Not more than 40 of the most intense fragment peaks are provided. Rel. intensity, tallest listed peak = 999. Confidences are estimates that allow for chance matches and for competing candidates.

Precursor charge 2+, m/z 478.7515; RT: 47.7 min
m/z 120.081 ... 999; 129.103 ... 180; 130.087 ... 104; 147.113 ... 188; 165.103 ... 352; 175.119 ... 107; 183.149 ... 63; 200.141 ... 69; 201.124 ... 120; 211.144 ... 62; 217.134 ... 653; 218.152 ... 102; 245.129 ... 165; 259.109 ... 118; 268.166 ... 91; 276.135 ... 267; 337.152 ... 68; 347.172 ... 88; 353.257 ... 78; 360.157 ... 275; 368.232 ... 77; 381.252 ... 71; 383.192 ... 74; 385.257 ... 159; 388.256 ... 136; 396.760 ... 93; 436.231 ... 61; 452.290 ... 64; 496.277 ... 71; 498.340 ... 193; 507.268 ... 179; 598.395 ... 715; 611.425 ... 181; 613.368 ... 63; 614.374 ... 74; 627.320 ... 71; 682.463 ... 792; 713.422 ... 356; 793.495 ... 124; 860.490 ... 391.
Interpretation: [-17.0265]-QPAGIAGFGR (90%)
Mods: cyclisation to pyroglutamate on the N-terminus
Elemental formula: C43H65N13O12
Error: +0.9 ppm
Explained intensity: 17%
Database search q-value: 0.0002
Order not fixed by the main ion series: Q1-G4, G7-G9
Peaks accounted for: imm. F (120.081), y5 (507.268), y1 (175.119), b4 (337.152), y4 (436.231)
Another precursor seems to contribute: FQAILPLR (2+), giving b2 (276.135), b3 (347.172), y3 (385.257), y4 (498.340), y5 (611.425), y6 (682.463)

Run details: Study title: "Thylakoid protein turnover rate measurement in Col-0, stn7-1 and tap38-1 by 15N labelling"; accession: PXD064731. Taxon: Arabidopsis thaliana. Recorded for this sample: strain: Col-0; genotype: wild type; treatment: 15N metabolic labelling. The protein sample was treated with trypsin for digestion. Acquisition details: instrument Orbitrap Exploris 240, fragmentation HCD.